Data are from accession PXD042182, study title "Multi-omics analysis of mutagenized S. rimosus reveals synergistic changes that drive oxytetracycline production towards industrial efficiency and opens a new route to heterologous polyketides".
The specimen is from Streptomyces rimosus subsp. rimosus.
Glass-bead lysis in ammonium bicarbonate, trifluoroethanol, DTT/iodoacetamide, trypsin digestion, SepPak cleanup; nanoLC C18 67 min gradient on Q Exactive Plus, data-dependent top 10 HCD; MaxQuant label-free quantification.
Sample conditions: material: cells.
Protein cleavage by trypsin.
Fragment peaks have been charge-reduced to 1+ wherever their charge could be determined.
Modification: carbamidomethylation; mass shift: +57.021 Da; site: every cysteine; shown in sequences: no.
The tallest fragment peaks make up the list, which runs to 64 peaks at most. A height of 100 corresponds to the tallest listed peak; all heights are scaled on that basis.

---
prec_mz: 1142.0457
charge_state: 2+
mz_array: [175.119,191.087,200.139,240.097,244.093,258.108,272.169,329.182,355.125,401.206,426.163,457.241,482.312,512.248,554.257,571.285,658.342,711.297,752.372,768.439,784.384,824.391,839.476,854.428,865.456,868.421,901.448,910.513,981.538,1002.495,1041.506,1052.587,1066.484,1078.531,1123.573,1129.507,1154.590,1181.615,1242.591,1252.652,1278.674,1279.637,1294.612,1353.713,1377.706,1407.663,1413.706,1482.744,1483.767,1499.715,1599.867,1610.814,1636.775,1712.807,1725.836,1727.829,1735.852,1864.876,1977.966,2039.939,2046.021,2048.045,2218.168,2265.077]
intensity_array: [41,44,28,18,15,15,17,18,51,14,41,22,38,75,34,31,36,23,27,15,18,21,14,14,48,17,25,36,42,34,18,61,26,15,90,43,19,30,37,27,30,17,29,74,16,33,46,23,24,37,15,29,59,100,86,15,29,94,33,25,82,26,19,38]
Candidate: AKEQNPEMIISEEHVELGTE 0.99
Molecular formula: C96H155N25O37S
Calculated monoisotopic mass: 2282.0736 Da
Matched intensity: 29%
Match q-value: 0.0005
Organism: Streptomyces rimosus
Precursor neutral mass: 2282.077 Da
Peptide ends: one end was not made by the enzyme
Explained peaks: y7 at 784.38, y10 at 1129.51, y11 at 1242.59, y15 at 1712.81, b2 at 200.14, b3 at 329.18, b4 at 457.24, b5 at 571.29, b9 at 1041.51, b10 at 1154.59, b13 at 1499.72, b14 at 1636.78, b15 at 1735.85, b15(2+) at 868.42, b16 at 1864.88, b17 at 1977.97, y4-H2O at 401.21, b5-NH3 at 554.26